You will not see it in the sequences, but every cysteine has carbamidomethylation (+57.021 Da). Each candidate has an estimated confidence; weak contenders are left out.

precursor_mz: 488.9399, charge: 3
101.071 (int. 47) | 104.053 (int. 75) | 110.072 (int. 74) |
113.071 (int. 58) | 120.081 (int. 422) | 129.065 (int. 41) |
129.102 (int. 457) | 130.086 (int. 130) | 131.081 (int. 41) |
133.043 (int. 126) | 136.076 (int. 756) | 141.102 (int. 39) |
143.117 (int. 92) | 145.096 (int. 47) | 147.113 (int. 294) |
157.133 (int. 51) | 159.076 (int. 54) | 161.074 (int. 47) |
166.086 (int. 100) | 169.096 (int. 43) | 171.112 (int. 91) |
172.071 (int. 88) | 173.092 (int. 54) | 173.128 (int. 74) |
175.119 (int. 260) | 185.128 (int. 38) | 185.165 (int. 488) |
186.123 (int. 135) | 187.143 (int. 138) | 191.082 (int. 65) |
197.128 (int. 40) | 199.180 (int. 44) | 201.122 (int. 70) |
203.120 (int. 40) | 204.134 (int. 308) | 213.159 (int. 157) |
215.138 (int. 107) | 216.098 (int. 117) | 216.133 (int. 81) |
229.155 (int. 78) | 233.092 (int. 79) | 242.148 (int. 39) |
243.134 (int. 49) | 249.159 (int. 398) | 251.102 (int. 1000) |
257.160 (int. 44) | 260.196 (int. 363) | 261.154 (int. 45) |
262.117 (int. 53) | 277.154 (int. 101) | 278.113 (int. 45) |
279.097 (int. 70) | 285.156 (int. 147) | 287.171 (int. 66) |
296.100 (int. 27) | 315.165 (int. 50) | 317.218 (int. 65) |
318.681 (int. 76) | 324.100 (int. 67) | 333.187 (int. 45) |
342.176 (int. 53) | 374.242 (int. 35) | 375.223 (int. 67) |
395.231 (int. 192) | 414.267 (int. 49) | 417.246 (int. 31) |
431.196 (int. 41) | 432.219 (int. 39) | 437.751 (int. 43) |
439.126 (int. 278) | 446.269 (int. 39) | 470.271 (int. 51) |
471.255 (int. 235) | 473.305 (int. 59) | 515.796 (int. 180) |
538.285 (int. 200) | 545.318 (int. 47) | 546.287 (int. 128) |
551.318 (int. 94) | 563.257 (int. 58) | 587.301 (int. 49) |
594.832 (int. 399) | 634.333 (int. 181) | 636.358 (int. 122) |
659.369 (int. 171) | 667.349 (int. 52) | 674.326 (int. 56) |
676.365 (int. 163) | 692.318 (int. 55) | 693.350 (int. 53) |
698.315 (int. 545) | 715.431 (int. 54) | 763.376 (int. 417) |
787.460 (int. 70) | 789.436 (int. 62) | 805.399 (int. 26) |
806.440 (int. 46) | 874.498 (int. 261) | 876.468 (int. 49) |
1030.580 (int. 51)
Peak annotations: 175.119 [y1 +R], 417.246 [y3 +IE], 546.287 [y4 +E], 659.369 [y5 +I], 787.460 [y6 +K], 874.498 [y7 +S], 437.751 [y7^2+], 1030.580 [y9 +GV], 515.796 [y9^2+], 551.318 [y10^2+ +A], 594.832 [y11^2+ +S], 676.365 [y12^2+ +Y], 277.154 [b2 +LY], 806.440 [b8], 667.349 [y12-H2O^2+], 249.159 [a2], 216.098 [int(SAG)], 315.165 [int(SAGV)], 136.076 [Y immonium]
What it could be:
  LYSAGVSKIEIER (99%)
Modifications: none
Chemical formula: C65H109N17O21
Mass error: -0.4 ppm
Share of listed intensity explained: 26%
Measured neutral mass: 1463.798 Da

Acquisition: Proteolysis was carried out with trypsin.